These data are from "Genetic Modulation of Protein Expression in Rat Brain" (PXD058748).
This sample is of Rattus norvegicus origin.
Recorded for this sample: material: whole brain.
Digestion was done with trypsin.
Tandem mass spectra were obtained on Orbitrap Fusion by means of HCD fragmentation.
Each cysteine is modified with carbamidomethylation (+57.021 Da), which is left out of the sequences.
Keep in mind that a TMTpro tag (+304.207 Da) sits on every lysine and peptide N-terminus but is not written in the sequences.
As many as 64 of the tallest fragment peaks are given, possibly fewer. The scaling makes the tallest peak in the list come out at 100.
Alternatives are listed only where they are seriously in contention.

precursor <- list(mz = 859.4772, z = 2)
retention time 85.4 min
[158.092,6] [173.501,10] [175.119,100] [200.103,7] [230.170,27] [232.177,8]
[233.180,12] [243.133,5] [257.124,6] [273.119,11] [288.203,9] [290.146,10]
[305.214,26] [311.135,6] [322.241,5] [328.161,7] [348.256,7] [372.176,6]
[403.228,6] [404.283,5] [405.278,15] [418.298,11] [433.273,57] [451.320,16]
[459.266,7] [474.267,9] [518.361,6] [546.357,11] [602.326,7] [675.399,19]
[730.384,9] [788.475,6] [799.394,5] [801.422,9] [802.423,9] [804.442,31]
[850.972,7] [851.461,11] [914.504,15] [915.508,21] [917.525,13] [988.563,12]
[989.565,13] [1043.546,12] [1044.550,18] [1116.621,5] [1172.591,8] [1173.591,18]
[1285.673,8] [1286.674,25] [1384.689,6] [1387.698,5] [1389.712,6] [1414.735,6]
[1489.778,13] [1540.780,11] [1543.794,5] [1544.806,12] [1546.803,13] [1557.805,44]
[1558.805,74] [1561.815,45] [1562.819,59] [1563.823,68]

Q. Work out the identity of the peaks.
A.
y(1): 175.119
b(1): 433.273
b(4): 804.442
cleaved tag: 305.214
b(3): 675.399
y(8): 914.504
a(1): 405.278
b(5): 917.525
b(6) 13C: 989.565
y(9): 1043.546
b(6): 988.563
b(2): 546.357
y(2)-NH3: 273.119
y(2): 290.146
y(4): 474.267
y(7) 13C: 802.423
y(7): 801.422
y(6): 730.384
y(10): 1172.591
y(11): 1285.673
y(5): 602.326
internal-AQQ: 328.161
y(1)-NH3: 158.092
a(2): 518.361
y(3): 403.228
internal-LEE: 372.176
b(7): 1116.621

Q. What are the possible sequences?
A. QLEELAQQAIDR (confidence 0.99)